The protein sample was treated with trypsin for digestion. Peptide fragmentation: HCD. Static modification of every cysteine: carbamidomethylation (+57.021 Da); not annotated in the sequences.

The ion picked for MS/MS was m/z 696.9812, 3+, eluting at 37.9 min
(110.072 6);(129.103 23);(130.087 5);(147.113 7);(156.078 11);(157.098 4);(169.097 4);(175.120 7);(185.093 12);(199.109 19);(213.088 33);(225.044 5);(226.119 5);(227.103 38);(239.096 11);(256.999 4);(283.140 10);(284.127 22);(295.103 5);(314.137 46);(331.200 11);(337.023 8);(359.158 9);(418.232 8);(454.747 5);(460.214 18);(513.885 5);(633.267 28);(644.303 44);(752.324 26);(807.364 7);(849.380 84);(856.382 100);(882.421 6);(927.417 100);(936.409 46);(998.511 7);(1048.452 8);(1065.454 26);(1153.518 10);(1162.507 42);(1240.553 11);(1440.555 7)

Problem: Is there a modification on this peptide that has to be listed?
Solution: Nope.

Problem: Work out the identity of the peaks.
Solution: y1-H2O at 129.103 | y1-NH3 at 130.087 | y1 at 147.113 | y3-H2O++ at 157.098 | internal-AP at 169.097 | internal-PS at 185.093 | internal-EP-CO at 199.109 | internal-PD at 213.088 | internal-EP at 227.103 | internal-PDA at 284.127 | b6-NH3++ at 314.137 | y3 at 331.200 | internal-SPSS at 359.158 | y4 at 418.232 | b4 at 460.214 | b6 at 644.303 | y7 at 752.324 | y8 at 849.380 | b8 at 856.382 | b9 at 927.417 | y9 at 936.409 | y10 at 1065.454 | b11 at 1153.518 | y11 at 1162.507 | b12 at 1240.553

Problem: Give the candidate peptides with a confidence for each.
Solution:
- SRSEPSPDAPESPSSCSPSK - 99%

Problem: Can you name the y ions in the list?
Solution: y1, y3, y4, y7, y8, y9, y10 and y11.

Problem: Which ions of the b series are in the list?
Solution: b4, b6, b8, b9, b11 and b12.

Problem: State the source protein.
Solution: NHS-like protein 1 (NHSL1, Q5SYE7), residues 1456 to 1475.